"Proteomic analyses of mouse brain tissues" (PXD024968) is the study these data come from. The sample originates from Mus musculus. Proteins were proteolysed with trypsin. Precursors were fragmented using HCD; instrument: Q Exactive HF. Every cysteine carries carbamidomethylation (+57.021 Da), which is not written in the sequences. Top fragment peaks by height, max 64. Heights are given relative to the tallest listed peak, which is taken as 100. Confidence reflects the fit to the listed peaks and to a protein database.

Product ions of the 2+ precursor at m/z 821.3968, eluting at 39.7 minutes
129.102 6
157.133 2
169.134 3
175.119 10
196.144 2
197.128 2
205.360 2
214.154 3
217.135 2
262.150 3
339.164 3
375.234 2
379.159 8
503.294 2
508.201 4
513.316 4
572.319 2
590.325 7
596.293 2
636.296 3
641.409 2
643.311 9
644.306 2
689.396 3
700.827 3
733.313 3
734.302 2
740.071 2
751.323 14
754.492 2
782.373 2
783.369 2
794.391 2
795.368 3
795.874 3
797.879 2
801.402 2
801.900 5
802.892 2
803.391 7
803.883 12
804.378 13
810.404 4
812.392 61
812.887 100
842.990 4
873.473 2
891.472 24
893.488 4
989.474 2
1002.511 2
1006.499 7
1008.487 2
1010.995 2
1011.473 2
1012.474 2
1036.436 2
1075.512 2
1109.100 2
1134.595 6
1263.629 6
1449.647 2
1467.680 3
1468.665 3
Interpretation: QLDEKDAMVSQLSR plus a sodium ion in place of a proton (+21.982 Da), site not determined
Reliability: 90%
Other candidates: none
Observed mass: 1640.779 Da
Peak annotations: 175.119 y_1, 262.150 y_2, 375.234 y_3, 503.294 y_4, 590.325 y_5, 689.396 y_6, 891.472 y_8, 1006.499 y_9, 1134.595 y_10, 1263.629 y_11, 700.827 y_12++, 379.159 b_3, 508.201 b_4, 636.296 b_5, 751.323 b_6, 1467.680 b_13, 572.319 y_5-H2O, 989.474 y_9-NH3, 733.313 b_6-H2O, 734.302 b_6-NH3, 214.154 a_2, 812.392 precursor-H2O++, 812.887 precursor-NH3++